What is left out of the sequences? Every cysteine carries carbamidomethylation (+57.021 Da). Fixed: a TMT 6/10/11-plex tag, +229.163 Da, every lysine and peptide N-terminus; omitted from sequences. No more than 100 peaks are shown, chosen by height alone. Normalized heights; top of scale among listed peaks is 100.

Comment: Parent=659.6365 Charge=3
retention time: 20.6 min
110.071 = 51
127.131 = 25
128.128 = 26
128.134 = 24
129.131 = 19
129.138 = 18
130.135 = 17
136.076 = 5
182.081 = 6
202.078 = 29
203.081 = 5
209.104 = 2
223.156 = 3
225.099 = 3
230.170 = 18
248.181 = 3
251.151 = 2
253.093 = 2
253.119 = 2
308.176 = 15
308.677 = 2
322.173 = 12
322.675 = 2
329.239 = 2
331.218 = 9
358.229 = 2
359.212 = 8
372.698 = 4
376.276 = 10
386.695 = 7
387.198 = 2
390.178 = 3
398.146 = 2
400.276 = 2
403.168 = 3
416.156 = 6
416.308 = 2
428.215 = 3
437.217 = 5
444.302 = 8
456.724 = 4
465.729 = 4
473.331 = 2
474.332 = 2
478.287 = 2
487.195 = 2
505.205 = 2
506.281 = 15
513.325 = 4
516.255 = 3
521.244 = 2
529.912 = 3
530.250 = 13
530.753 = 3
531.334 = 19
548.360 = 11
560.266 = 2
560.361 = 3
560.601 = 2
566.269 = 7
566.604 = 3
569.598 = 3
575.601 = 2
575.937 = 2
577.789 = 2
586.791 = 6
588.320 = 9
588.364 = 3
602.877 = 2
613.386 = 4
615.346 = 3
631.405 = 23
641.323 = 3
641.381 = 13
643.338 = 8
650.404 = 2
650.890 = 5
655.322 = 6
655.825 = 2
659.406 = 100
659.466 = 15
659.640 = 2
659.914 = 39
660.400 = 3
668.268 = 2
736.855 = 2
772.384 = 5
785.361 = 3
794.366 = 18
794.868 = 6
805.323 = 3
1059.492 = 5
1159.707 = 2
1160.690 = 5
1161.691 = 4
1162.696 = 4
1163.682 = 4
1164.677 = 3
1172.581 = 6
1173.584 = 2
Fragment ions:
immonium H 110.071
reporter 127.131
reporter 128.128
reporter 128.134
reporter 129.131
reporter 129.138
reporter 130.135
immonium Y 136.076
y1 182.081
int HA 209.104
int LH-CO 223.156
int DH-CO 225.099
whole tag 230.170
int LH 251.151
int DH 253.093
y2 253.119
b3++ 322.173
b3++ isotope 322.675
a1 331.218
b1 359.212
b4++ 386.695
b4++ isotope 387.198
y3 390.178
y6++ 403.168
int HYD 416.156
b5-H2O++ 428.215
b5++ 437.217
b6-H2O++ 456.724
b6++ 465.729
a2 478.287
y4-H2O 487.195
y4 505.205
b2 506.281
b7-H2O++ 521.244
b7++ 530.250
b7++ isotope 530.753
b8-H2O++ 577.789
b8++ 586.791
a3 615.346
b3 643.338
b9++ 655.322
b9++ isotope 655.825
p+++ 659.640
y5 668.268
b10++ 736.855
b4 772.384
b11-H2O++ 785.361
b11++ 794.366
b11++ isotope 794.868
y6 805.323
b7 1059.492
b8 1172.581
b8 isotope 1173.584
Candidates, best first: {"EFHETGELHYDHAY": "99%"}
Modifications: only the fixed ones; Formula: C87[13C]4H122N21[15N]O28; Calculated monoisotopic mass: 1975.8903 Da; Precursor mass error: -1.4 ppm; Matched intensity: 51%; Bonds covered: 13 of 13; Measured neutral mass: 1975.888 Da

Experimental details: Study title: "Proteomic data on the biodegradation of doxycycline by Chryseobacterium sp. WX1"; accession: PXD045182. Species of origin: Chryseobacterium sp. P567. Recorded for this sample: strain: WX1; material: cells; time: 24 h; medium: doxycycline degradation medium. Proteolysis was carried out with trypsin. Tandem mass spectra were obtained on Orbitrap Exploris 480 by means of HCD fragmentation.